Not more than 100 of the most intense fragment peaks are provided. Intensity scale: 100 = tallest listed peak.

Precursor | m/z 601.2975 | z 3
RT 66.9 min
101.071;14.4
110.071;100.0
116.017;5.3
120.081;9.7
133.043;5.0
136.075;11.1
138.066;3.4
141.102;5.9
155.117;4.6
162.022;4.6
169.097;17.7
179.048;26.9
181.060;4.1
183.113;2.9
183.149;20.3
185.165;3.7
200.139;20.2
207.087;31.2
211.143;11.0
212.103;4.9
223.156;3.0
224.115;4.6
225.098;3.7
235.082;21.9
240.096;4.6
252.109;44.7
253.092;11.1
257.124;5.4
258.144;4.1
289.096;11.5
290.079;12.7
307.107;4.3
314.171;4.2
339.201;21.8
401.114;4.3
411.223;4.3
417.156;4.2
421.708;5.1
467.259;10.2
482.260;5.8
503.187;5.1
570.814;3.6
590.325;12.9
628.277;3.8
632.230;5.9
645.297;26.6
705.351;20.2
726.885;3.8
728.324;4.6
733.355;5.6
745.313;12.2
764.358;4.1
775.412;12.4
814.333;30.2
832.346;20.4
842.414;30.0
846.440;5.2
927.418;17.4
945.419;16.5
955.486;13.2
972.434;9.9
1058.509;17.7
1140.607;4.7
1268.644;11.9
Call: YSHDELSILVPLQQC[Carbamidomethyl]
Match probability: 0.99
PTMs: carbamidomethylation on C15; Chemical formula: C79H124N20O26S; Mass error: -0.5 ppm; Share of listed intensity explained: 45%; Backbone bonds with an ion: 8 of 14; Source protein: Extracellular serine/threonine protein kinase FAM20C (FAM20C, Q8IXL6)
Peak assignments: 101.07 -> Q immonium; 110.07 -> H immonium; 133.04 -> C(cam) immonium; 136.08 -> Y immonium; 179.05 -> y1; 289.10 -> y2-H2O; 290.08 -> y2-NH3; 307.11 -> y2; 339.20 -> PLQ internal; 417.16 -> y3-H2O; 467.26 -> PLQQ internal; 503.19 -> b4; 628.28 -> y5-NH3; 632.23 -> b5; 645.30 -> y5; 745.31 -> b6; 814.33 -> b7-H2O; 832.35 -> b7; 927.42 -> b8-H2O; 1058.51 -> b9

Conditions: Species: Homo sapiens. Sample conditions: strain: HepG2; material: cells; genotype: FLAG-tagged Fam20C overexpression; extract: anti-FLAG immunoprecipitation, in-gel digest. enzyme=trypsin. Acquisition: HCD on Q Exactive.